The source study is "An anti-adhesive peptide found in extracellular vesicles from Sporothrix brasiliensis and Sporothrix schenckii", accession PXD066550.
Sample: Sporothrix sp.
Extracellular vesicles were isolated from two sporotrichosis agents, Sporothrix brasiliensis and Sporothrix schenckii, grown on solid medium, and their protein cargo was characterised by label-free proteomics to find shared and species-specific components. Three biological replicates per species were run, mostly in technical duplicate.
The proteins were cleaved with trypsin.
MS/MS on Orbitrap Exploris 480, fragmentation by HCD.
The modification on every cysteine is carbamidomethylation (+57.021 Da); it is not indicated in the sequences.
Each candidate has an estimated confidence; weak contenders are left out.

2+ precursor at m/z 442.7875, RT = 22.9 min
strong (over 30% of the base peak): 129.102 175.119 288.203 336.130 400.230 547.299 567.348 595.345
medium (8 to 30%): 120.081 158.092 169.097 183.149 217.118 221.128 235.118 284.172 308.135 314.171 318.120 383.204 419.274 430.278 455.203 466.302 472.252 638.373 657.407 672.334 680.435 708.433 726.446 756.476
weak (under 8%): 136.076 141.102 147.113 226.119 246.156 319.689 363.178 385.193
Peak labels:
175.119: y1
288.203: y2
657.407: y6
158.092: y1-NH3
430.278: y4
756.476: y7
Likeliest peptide: KVQVAALR
Conf.: confident
Next best: -
Monoisotopic mass: 883.5603 Da
Precursor error: +0.1 ppm
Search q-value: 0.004
Neutral mass: 883.560 Da
Cleavage: one end was not made by the enzyme
Order taken from the database: Q3-V4